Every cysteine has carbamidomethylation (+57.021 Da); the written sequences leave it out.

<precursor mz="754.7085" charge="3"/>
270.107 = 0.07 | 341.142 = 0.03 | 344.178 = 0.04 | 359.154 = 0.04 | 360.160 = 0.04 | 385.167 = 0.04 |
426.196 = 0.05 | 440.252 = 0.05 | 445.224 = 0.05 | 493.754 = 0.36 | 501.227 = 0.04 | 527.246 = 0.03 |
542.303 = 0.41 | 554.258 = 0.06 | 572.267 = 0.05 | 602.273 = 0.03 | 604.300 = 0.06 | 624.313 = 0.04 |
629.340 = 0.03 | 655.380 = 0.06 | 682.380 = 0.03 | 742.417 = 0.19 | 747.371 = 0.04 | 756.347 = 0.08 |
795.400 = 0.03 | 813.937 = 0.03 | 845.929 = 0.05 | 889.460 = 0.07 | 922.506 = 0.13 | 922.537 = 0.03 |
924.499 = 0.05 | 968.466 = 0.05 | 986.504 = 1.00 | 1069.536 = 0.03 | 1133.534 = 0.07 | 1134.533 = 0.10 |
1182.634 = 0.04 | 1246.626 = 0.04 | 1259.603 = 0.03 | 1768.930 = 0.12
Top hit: GTEAAAATTIEIM[Oxidation]PM[Oxidation]SLPGNVR (near certain)
Elemental formula: C94H160N26O34S2
Mass error: +0.2 ppm
Backbone bonds with an ion: 11 of 21
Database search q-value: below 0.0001
Residues whose order the peaks leave open: G1-A4, T9-E11, P18-R22
Interpreted peaks: 542.303 (y5) | 655.380 (y6 +L) | 742.417 (y7 +S) | 889.460 (y8 +M[Oxidation]) | 445.224 (y8^2+) | 986.504 (y9 +P) | 493.754 (y9^2+) | 1133.534 (y10 +M[Oxidation]) | 1246.626 (y11 +I) | 795.400 (y14^2+ +TIE) | 845.929 (y15^2+ +T) | 359.154 (b4) | 501.227 (b6 +AA) | 572.267 (b7 +A) | 922.506 (y9-CH4SO) | 1069.536 (y10-CH4SO) | 270.107 (b3-H2O) | 341.142 (b4-H2O) | 554.258 (b7-H2O) | 756.347 (b9-H2O) | 344.178 (internal TIE) | 1134.533 (y10 13C)

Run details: Digested with trypsin. Acquisition instrument: timsTOF Pro.